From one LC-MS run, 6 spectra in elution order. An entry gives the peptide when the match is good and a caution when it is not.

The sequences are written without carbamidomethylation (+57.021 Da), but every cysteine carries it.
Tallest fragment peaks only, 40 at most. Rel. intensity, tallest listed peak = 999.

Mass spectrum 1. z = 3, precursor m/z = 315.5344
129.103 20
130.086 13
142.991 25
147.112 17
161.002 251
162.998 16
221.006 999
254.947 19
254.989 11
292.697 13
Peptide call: RKLDVSVK
P(correct): 60%
Also possible: none
Observed mass: 943.581 Da
Annotated peaks: 129.103: y1-H2O | 130.086: y1-NH3 | 147.112: y1

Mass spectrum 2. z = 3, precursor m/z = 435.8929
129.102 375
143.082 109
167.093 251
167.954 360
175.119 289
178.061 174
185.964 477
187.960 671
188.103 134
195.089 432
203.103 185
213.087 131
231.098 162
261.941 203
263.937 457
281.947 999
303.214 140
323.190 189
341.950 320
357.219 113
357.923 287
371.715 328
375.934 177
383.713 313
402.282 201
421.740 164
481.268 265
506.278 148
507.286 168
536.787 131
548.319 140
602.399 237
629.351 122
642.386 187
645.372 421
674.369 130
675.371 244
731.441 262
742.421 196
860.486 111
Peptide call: NTETEESLVKR
P(correct): 99%
Also possible: none
Modifications: none
Monoisotopic mass: 1304.6572 Da
Explained intensity: 20%
Bonds covered: 7 of 10
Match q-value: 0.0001
Protein's organism: Homo sapiens
Observed mass: 1304.657 Da
Stretches of unproven order: N1-E3, S7-L8
Annotated peaks: 175.119: y1 | 188.103: a2 | 303.214: y2 | 357.219: y6-H2O++ | 402.282: y3 | 421.740: y7-H2O++ | 481.268: y8++ | 536.787: y9-H2O++ | 602.399: y5 | 731.441: y6 | 860.486: y7

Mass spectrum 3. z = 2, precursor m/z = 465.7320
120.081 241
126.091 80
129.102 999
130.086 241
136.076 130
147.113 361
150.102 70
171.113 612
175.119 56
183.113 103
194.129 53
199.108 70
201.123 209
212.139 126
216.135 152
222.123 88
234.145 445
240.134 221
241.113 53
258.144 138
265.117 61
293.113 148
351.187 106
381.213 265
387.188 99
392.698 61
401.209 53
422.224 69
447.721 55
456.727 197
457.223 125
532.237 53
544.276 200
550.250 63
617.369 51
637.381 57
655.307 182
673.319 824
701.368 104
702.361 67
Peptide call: LSDFSFSK
P(correct): 95%
Also possible: none
Modifications: none
Monoisotopic mass: 929.4494 Da
Explained intensity: 47%
Bonds covered: 4 of 7
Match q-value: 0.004
Protein's organism: Homo sapiens
Observed mass: 929.449 Da
Stretches of unproven order: L1-S2, D3-S5
Annotated peaks: 120.081: imm(F) | 129.102: y1-H2O | 130.086: y1-NH3 | 147.113: y1 | 183.113: b2-H2O | 201.123: b2 | 216.135: y2-H2O | 234.145: y2 | 381.213: y3 | 456.727: prec-H2O++ | 457.223: prec-NH3++ | 532.237: b5-H2O | 550.250: b5

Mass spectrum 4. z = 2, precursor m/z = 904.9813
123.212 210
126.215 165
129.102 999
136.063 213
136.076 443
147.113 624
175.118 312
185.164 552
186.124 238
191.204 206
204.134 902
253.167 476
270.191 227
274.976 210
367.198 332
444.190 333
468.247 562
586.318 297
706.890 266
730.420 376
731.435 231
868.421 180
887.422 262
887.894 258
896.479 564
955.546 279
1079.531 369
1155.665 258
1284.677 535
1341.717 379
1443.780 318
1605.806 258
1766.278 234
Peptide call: LRPLSYPQTVGETYGK
P(correct): 99%
Also possible: none
Modifications: none
Monoisotopic mass: 1807.9468 Da
Explained intensity: 60%
Bonds covered: 8 of 15
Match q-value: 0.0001
Protein's organism: Homo sapiens
Observed mass: 1807.948 Da
Stretches of unproven order: L1-R2, P3-Y6, P7-Q8, T9-V10, G11-E12
Annotated peaks: 129.102: y1-H2O | 136.076: imm(Y) | 147.113: y1 | 186.124: y2-H2O | 204.134: y2 | 253.167: b2-NH3 | 270.191: b2 | 367.198: y3 | 468.247: y4 | 730.420: b6 | 896.479: prec-NH3++ | 955.546: b8 | 1079.531: y10 | 1155.665: b10 | 1341.717: b12 | 1605.806: b14

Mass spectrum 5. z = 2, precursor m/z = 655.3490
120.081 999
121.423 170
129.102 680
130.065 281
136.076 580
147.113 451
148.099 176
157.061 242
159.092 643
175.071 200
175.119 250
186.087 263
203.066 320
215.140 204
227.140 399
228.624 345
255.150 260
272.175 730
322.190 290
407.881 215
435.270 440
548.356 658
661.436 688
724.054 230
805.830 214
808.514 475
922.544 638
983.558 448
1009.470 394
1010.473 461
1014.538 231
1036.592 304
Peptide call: SDANNFLILFR
P(correct): 99%
Also possible: none
Modifications: none
Monoisotopic mass: 1308.6826 Da
Explained intensity: 43%
Bonds covered: 9 of 10
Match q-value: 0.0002
Protein's organism: Homo sapiens
Observed mass: 1308.683 Da
Stretches of unproven order: S1-D2
Annotated peaks: 120.081: imm(F) | 175.071: a2 | 175.119: y1 | 186.087: int. AN | 203.066: b2 | 322.190: y2 | 435.270: y3 | 548.356: y4 | 661.436: y5 | 808.514: y6 | 922.544: y7 | 1036.592: y8

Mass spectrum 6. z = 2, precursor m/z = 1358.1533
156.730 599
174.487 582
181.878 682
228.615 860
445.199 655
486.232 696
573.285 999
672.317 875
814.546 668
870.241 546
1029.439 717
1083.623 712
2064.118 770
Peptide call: (-17.03)-QFVQWDELLCQLEAATQVKPAEE
P(correct): 60%
Also possible: none
Observed mass: 2714.292 Da
Annotated peaks: 445.199: y4 | 486.232: b4 | 573.285: y5 | 672.317: b5

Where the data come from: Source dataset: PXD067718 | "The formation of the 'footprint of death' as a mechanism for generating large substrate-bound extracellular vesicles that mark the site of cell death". Source organism: Homo sapiens. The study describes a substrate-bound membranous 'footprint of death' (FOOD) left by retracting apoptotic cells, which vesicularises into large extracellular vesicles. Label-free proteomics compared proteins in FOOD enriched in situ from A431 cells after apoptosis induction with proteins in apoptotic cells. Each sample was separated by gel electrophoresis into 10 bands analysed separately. A431 cells treated with ABT-737 plus S63845; FOOD enriched in situ by PBS washes and trypsin/EDTA, lysed; SDS-PAGE, 10 bands per lane, in-gel trypsin digestion; nano-LC C18, Orbitrap Eclipse, positive DDA, HCD. The peptides result from digestion with trypsin. Data were collected with HCD fragmentation on Orbitrap Eclipse.